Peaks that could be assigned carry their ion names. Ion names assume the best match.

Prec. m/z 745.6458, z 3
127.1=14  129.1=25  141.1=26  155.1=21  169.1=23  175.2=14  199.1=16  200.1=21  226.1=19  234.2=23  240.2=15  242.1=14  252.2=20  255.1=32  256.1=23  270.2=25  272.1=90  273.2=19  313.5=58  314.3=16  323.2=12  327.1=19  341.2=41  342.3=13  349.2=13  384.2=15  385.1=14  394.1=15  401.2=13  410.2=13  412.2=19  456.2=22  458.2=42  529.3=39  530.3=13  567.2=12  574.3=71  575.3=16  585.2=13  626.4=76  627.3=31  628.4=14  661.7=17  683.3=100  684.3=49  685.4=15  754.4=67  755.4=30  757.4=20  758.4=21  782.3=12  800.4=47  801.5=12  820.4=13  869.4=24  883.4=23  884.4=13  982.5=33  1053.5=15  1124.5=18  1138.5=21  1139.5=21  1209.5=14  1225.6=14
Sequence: none found
Observed mass: 2233.916 Da

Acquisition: The specimen is from Mus musculus. Recorded on Orbitrap Fusion Lumos. Fragment tolerance: 0.5 m/z.